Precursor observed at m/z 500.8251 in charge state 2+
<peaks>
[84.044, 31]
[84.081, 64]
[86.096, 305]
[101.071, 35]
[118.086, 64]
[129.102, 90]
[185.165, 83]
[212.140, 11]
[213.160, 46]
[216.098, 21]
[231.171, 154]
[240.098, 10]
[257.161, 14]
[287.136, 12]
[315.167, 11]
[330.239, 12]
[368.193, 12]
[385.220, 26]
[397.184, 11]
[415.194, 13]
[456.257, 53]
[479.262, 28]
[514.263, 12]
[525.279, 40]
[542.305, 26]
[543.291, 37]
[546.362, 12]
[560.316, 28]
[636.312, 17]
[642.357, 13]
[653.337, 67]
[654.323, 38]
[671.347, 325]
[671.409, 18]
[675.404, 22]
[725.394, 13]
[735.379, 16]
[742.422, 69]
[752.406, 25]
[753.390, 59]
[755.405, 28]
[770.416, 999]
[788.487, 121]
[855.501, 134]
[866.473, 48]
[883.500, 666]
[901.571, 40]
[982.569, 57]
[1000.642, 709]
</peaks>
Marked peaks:
118.086 → y1 +V
546.362 → y5
675.404 → y6 +E
788.487 → y7 +L
901.571 → y8 +I
213.160 → b2 +VI
185.165 → a2
1000.642 → precursor
84.044 → immonium E-H2O
84.081 → immonium K-NH3
86.096 → immonium L/I
Top candidate: VILEKATKV [85%]
Modifications: none | Theoretical neutral mass: 999.6328 Da | Protein match: Pre-mRNA-splicing factor SYF1 (XAB2, Q9HCS7) | Organism: Homo sapiens | Measured neutral mass: 999.636 Da
Further peaks fit a co-eluting peptide: KQQASQVLV/2 at m/z 500.79, with y2 231.171, b2 257.161, y3 330.239, b3 385.220, b4 456.257, b5 543.291, b6 671.347, b7 770.416, b8 883.500

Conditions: Sample from Homo sapiens. Recorded for this sample: run type: fraction series; strain: SK-N-MC expressing HLA-A*02:01; material: cells; health: Ewing sarcoma; treatment: untreated; extract: HLA class I peptides (bb7.2 immunoprecipitation); fraction: 4. No digest: the peptides were measured without adding a protease. The peptides were measured on Orbitrap Fusion.